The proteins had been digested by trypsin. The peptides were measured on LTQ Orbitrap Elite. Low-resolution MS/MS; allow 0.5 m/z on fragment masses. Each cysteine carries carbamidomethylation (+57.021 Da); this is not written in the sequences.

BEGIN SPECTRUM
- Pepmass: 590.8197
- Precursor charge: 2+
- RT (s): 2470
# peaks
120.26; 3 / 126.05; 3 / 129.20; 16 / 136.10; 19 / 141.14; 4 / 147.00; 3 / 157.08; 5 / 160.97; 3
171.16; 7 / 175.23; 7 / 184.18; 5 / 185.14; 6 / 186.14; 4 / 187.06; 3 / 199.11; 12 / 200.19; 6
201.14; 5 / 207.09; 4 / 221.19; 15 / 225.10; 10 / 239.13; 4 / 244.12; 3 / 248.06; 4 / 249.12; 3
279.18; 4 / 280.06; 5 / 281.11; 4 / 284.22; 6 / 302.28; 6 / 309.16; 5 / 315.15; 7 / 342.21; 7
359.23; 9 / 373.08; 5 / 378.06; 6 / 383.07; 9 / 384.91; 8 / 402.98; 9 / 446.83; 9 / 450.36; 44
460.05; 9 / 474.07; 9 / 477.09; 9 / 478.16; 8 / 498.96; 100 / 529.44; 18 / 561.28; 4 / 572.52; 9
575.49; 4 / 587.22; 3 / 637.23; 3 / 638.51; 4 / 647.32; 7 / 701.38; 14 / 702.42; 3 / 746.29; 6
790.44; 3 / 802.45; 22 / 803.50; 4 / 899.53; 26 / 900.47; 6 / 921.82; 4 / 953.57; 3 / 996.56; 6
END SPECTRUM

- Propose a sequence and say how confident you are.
  LAPPTGDGLPSR
Conf.: secure, 99%

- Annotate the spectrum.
  175.23  y(1)
185.14  b(2)
244.12  y(2)-H2O
359.23  y(3)
450.36  y(9) 2+
498.96  y(10) 2+
529.44  y(5)
701.38  y(7)
702.42  y(7) iso1
802.45  y(8)
803.50  y(8) iso1
899.53  y(9)
900.47  y(9) iso1
996.56  y(10)

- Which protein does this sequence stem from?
  Aconitate hydratase, mitochondrial (FOXG_03713, A0A0J9WJC2), residues 531 to 542.

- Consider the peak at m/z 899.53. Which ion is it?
  m/z 899.53: y(9), the last 9 residues (PTGDGLPSR), charge 1+.

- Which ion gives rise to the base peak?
  m/z 498.96 is y(10) 2+: the last 10 residues (PPTGDGLPSR), charge 2+.